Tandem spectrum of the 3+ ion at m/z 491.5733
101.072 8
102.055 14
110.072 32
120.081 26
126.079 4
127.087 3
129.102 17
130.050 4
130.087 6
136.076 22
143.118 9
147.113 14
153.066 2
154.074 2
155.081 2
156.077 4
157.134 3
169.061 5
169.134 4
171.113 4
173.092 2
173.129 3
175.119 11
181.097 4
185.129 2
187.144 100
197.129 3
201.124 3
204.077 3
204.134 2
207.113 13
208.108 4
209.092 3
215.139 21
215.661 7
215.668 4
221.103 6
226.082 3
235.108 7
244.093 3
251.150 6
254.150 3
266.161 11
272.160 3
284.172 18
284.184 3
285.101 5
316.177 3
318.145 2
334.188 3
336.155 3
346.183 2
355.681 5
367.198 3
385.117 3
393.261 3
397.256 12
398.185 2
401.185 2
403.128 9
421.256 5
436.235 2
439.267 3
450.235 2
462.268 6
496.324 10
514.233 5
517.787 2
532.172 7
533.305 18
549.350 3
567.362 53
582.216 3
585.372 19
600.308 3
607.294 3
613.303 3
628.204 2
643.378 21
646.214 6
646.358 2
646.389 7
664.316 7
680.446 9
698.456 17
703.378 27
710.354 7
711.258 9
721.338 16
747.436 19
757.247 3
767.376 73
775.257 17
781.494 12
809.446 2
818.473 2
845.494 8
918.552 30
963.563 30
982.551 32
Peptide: EGSM[Oxidation]ENEIAVLHK
Confidence: confident, 99%
Modified residues: oxidation on M4 | Formula: C61H101N17O23S | Precursor mass error: +0.3 ppm | Share of listed intensity explained: 26% | Taxon: Homo sapiens | Precursor neutral mass: 1471.698 Da | Residues whose order the peaks leave open: E1-S3, M4-E5, N6-E7
Identified fragments: 102.06 a1; 110.07 Imm-H; 129.10 y1-H2O; 130.09 y1-NH3; 147.11 y1; 169.06 b2-H2O; 266.16 y2-H2O; 284.17 y2; 284.18 y5(2+); 397.26 y3; 403.13 b4-H2O; 421.26 AVLH internal; 462.27 y8(2+); 496.32 y4; 517.79 y9-H2O(2+); 532.17 b5-H2O; 567.36 y5; 600.31 y10(2+); 646.21 b6-H2O; 680.45 y6; 775.26 b7-H2O

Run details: Sample organism: Homo sapiens. Recorded for this sample: strain: HEK293; material: cell lysate pull-down (bound fraction); extract: nanotrap immunoprecipitation. Proteins were digested with trypsin. What were the spectra measured on? Q Exactive HF. The software merged each recognised isotope cluster into one peak at charge 1.